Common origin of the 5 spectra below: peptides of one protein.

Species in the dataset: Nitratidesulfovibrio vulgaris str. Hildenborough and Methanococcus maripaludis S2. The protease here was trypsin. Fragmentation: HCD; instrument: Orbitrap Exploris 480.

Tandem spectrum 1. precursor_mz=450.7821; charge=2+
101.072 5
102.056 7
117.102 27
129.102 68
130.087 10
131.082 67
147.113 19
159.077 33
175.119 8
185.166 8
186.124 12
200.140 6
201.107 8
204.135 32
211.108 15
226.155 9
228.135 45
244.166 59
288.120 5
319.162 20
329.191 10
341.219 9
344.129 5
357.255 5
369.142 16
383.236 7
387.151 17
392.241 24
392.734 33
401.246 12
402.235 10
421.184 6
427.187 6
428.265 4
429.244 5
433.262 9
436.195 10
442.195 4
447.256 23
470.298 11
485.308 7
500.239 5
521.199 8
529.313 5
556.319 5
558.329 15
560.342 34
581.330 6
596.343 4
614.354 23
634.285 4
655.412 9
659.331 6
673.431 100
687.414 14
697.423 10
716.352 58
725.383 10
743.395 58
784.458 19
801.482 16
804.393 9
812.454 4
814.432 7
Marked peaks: 147.113 (y1) | 204.135 (y2) | 319.162 (y3) | 447.256 (y4) | 560.342 (y5) | 673.431 (y6) | 801.482 (y7) | 401.246 (y7++) | 228.135 (b2) | 341.219 (b3) | 697.423 (b6) | 129.102 (y1-H2O) | 130.087 (y1-NH3) | 186.124 (y2-H2O) | 429.244 (y4-H2O) | 655.412 (y6-H2O) | 784.458 (y7-NH3) | 392.241 (y7-H2O++) | 392.734 (y7-NH3++) | 211.108 (b2-NH3) | 200.140 (a2) | 470.298 (internal LLKD) | 101.072 (immonium Q)
Candidate peptides:
- VQLLKDGK, probability 99%

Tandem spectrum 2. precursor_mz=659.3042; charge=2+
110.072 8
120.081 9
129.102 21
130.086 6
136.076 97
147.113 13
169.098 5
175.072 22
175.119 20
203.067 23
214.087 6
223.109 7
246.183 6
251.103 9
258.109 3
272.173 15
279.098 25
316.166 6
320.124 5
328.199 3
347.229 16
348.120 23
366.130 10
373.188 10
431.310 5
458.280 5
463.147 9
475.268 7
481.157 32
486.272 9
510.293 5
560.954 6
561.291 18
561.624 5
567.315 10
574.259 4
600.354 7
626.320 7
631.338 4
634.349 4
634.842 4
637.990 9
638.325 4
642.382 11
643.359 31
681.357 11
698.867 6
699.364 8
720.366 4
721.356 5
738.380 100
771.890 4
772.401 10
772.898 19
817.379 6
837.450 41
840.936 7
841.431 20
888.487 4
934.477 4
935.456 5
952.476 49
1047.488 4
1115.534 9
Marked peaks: 147.113 (y1) | 246.183 (y2) | 347.229 (y3) | 510.293 (y4) | 567.315 (y5) | 681.357 (y6) | 738.380 (y7) | 837.450 (y8) | 952.476 (y9) | 1115.534 (y10) | 203.067 (b2) | 366.130 (b3) | 481.157 (b4) | 129.102 (y1-H2O) | 130.086 (y1-NH3) | 720.366 (y7-H2O) | 721.356 (y7-NH3) | 935.456 (y9-NH3) | 348.120 (b3-H2O) | 463.147 (b4-H2O) | 175.072 (a2) | 223.109 (internal SY-CO) | 251.103 (internal SY) | 279.098 (internal YD) | 136.076 (immonium Y)
Candidate peptides:
- DSYDVGNGYTVK, probability 99%

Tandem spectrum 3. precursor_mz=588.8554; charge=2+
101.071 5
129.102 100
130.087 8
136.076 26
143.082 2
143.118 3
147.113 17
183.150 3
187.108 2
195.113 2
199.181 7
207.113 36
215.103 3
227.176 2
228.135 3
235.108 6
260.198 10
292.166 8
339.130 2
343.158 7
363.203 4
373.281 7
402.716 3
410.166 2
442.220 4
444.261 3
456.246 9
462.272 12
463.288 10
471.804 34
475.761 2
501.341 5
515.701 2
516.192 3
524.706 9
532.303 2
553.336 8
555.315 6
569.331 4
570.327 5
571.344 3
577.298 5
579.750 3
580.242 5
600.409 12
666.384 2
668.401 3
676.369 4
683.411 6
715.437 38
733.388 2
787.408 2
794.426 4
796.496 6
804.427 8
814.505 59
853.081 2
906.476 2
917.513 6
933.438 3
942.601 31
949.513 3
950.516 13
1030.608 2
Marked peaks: 147.113 (y1) | 260.198 (y2) | 373.281 (y3) | 501.341 (y4) | 600.409 (y5) | 715.437 (y6) | 814.505 (y7) | 942.601 (y8) | 471.804 (y8++) | 553.336 (y9++) | 235.108 (b2) | 363.203 (b3) | 462.272 (b4) | 577.298 (b5) | 676.369 (b6) | 804.427 (b7) | 402.716 (b7++) | 917.513 (b8) | 129.102 (y1-H2O) | 130.087 (y1-NH3) | 796.496 (y7-H2O) | 463.288 (y8-NH3++) | 444.261 (b4-H2O) | 207.113 (a2) | 187.108 (internal VD-CO) | 199.181 (internal LL-CO) | 215.103 (internal VD) | 227.176 (internal LL) | 228.135 (internal VQ) | 292.166 (internal YK) | 456.246 (internal DVQL) | 101.071 (immonium Q) | 136.076 (immonium Y)
Candidate peptides:
- AYKVDVQLLK, probability 99%

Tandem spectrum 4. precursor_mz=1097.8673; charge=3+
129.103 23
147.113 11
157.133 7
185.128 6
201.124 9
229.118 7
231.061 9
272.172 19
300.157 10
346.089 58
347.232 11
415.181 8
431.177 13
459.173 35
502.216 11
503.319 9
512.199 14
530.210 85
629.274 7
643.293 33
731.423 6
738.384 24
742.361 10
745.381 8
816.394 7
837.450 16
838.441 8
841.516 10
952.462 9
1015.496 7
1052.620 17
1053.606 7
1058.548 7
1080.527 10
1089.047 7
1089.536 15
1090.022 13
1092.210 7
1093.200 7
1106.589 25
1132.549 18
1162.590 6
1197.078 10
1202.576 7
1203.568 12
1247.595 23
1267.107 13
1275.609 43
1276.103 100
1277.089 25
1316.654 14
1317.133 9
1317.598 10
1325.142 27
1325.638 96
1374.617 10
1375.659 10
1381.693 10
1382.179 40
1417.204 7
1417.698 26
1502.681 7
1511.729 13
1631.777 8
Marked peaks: 147.113 (y1) | 347.232 (y3) | 738.384 (y7) | 837.450 (y8) | 952.462 (y9) | 1202.576 (y11) | 1317.598 (y12) | 1374.617 (y13) | 1502.681 (y14) | 1275.609 (y24++) | 1325.142 (y25++) | 1381.693 (y26++) | 1417.204 (y27++) | 231.061 (b2) | 346.089 (b3) | 459.173 (b4) | 530.210 (b5) | 643.293 (b6) | 742.361 (b7) | 129.103 (y1-H2O) | 1267.107 (y24-NH3++) | 512.199 (b5-H2O) | 431.177 (a4) | 502.216 (a5) | 300.157 (internal DLA) | 415.181 (internal DDLA) | 1276.103 (y24++ isotope)
Candidate peptides:
- DDDLAIVGTEAYEGVIKQGDSYDVGNGYTVK, probability 99%

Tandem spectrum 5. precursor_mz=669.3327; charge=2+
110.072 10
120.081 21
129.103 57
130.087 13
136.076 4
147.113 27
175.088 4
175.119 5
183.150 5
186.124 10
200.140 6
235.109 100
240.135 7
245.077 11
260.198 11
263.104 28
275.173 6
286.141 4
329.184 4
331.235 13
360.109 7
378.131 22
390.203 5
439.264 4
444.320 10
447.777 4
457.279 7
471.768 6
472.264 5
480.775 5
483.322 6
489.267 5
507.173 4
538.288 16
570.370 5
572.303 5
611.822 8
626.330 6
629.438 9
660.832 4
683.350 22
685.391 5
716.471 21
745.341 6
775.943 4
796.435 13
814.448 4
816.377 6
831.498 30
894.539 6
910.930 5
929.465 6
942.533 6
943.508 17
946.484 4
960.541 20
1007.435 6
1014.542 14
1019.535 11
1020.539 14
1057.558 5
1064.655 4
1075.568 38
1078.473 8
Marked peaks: 147.113 (y1) | 260.198 (y2) | 331.235 (y3) | 444.320 (y4) | 629.438 (y6) | 716.471 (y7) | 831.498 (y8) | 960.541 (y9) | 480.775 (y9++) | 1075.568 (y10) | 538.288 (y10++) | 611.822 (y11++) | 263.104 (b2) | 378.131 (b3) | 507.173 (b4) | 1007.435 (b9) | 1078.473 (b10) | 129.103 (y1-H2O) | 130.087 (y1-NH3) | 942.533 (y9-H2O) | 943.508 (y9-NH3) | 471.768 (y9-H2O++) | 472.264 (y9-NH3++) | 1057.558 (y10-H2O) | 235.109 (a2) | 186.124 (internal GK) | 245.077 (internal DE) | 120.081 (immonium F)
Candidate peptides:
- DFDEDSGKIALK, probability 99%

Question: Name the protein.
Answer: S-layer protein (slp, Q6M088, Methanococcus maripaludis).

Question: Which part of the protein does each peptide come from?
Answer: DDDLAIVGTEAYEGVIKQGDSYDVGNGYTVK (266-296), DSYDVGNGYTVK (285-296), AYKVDVQLLK (307-316), VQLLKDGK (312-319), DFDEDSGKIALK (440-451).

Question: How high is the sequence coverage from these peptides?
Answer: 56/575 residues (10%).